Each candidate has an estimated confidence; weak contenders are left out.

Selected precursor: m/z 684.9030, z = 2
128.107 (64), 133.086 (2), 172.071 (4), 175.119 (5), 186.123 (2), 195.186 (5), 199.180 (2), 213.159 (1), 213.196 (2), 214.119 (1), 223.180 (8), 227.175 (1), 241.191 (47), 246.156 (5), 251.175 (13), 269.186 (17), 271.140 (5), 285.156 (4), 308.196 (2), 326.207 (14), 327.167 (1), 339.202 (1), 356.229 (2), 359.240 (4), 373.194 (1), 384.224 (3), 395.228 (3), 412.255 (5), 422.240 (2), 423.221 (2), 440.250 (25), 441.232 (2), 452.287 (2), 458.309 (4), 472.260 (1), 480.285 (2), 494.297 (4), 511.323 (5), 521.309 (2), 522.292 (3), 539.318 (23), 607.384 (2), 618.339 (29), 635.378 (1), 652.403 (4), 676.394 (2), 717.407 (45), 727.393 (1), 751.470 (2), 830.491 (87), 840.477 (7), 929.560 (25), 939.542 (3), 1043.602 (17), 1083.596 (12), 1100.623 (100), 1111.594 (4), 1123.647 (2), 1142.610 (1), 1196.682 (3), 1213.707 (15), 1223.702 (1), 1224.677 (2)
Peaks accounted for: y1+ +R at 175.119, y2+ +A at 246.156, y3+ +L at 359.240, y4+ +V at 458.309, y5+ +C(+57.02) at 618.339, y6+ +V at 717.407, y7+ +L at 830.491, y8+ +V at 929.560, y9+ +N at 1043.602, y10+ +G at 1100.623, y11+ +L at 1213.707, b2+ +(+42.01)-LL at 269.186, b3+ +G at 326.207, b4+ +N at 440.250, b5+ +V at 539.318, b6+ +L at 652.403, b7+ +V at 751.470, b10+ +C(+57.02)VL at 1123.647, y10-NH3+ at 1083.596, y11-NH3+ at 1196.682, b2-H2O+ at 251.175, b3-H2O+ at 308.196, b4-H2O+ at 422.240, b4-NH3+ at 423.221, b5-H2O+ at 521.309, b5-NH3+ at 522.292, b6-NH3+ at 635.378, a1+ at 128.107, a2+ at 241.191, a4+ at 412.255, a5+ at 511.323, precursor-NH3++ at 676.394, GN internal at 172.071, NV-CO internal at 186.123, VL internal at 213.159, NV internal at 214.119, GNV internal at 271.140, LGN internal at 285.156, LGNV internal at 384.224, VLVC(+57.02) internal at 472.260
Match: (+42.01)-LLGNVLVC(+57.02)VLAR [0.99]
PTMs: acetylation on the N-terminus and carbamidomethylation on C8 | Chemical formula: C61H109N17O16S | Calculated monoisotopic mass: 1367.7959 Da | Precursor mass error: -3.2 ppm | Intensity explained: 91% | Cleavages seen: 11 of 11 | Taxon: Homo sapiens | Observed mass: 1367.791 Da | Order not shown by the fragments: none

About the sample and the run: The material is from Homo sapiens. Cleavage enzyme: trypsin. Ions fragmented via HCD.